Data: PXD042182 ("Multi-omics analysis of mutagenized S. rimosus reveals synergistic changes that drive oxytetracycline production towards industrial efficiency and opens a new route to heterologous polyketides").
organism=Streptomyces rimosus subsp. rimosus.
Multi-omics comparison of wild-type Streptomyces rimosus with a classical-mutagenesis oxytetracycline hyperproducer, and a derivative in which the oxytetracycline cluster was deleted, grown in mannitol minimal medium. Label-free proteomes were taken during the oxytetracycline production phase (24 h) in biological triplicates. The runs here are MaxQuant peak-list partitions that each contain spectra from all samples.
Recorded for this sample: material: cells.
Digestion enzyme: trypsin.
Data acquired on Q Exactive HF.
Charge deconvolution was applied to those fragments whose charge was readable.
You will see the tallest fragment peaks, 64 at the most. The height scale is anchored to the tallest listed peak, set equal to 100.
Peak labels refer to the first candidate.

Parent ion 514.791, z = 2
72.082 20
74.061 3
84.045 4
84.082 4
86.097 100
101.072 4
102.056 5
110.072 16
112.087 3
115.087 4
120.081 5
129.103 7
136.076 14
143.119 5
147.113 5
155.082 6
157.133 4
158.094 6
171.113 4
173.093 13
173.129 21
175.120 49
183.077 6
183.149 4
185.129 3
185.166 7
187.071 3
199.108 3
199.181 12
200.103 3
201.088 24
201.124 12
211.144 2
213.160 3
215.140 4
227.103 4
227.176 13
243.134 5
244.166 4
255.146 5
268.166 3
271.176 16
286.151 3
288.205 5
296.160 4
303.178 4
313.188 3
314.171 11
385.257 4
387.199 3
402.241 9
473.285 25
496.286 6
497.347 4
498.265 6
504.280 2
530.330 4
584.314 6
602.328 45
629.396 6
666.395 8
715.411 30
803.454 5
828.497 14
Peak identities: 175.120 (y1) | 303.178 (y2) | 473.285 (y4) | 602.328 (y5) | 715.411 (y6) | 828.497 (y7) | 201.088 (b2) | 314.171 (b3) | 158.094 (y1-17) | 286.151 (y2-17) | 584.314 (y5-18) | 183.077 (b2-18) | 296.160 (b3-18) | 102.056 (a1) | 173.093 (a2) | 143.119 (internal-AV-28) | 157.133 (internal-AL-28) | 171.113 (internal-AV) | 185.129 (internal-AL) | 199.181 (internal-LL-28) | 215.140 (internal-LE-28) | 227.176 (internal-LL) | 243.134 (internal-LE) | 72.082 (imm(V)) | 84.045 (imm(E-18)) | 86.097 (imm(L/I)) | 101.072 (imm(Q)) | 112.087 (imm(R-17))
Peptide call: EALLEAVQR - 99%
Modified residues: none
Calculated monoisotopic mass: 1027.5662 Da
Explained intensity: 66%
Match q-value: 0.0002
Observed mass: 1027.567 Da
Order not fixed by the main ion series: E1-A2, A6-V7